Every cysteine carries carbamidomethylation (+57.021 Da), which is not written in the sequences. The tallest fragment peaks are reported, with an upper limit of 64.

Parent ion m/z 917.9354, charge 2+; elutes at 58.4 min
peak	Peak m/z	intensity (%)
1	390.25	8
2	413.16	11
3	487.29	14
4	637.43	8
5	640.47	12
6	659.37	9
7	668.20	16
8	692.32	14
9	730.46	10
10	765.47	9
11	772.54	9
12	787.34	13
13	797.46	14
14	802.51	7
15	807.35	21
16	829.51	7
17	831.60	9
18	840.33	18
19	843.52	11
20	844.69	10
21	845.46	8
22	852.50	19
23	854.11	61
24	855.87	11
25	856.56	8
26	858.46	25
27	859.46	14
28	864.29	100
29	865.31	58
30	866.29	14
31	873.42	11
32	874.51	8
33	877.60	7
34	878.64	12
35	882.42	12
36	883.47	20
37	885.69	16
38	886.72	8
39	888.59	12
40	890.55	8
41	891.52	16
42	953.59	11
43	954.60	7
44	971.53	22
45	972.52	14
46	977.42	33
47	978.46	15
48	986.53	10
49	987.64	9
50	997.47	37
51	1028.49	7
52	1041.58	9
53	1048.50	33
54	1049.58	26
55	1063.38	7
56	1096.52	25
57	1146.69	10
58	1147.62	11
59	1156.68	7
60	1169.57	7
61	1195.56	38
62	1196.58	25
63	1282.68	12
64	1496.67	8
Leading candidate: GAPISDVFAIGDCAANEK, firm
Modifications: only the fixed ones | Mass error: -0.3 ppm | Cleavages seen: 9 of 17 | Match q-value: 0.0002 | Residues whose order the peaks leave open: G1-A2, P3-I4, S5-V7, C13-A15, N16-K18
Peak identities:
* 390.25 = y3
* 640.47 = b7
* 692.32 = y6
* 787.34 = b8
* 807.35 = y7
* 854.11 = y16²⁺
* 858.46 = b9
* 859.46 = b9+i
* 864.29 = y8
* 865.31 = y8+i
* 953.59 = b10-H2O
* 954.60 = b10-H2O+i
* 971.53 = b10
* 972.52 = b10+i
* 977.42 = y9
* 978.46 = y9+i
* 1028.49 = b11
* 1048.50 = y10
* 1049.58 = y10+i
* 1195.56 = y11
* 1196.58 = y11+i
* 1496.67 = y14

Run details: Species sampled: Trypanosoma cruzi Dm28c. Sample conditions: strain: Dm28c; genotype: wild type. Proteins were digested with trypsin. Acquisition instrument: LTQ Orbitrap XL ETD. Expect fragment mass errors of up to 0.5 m/z.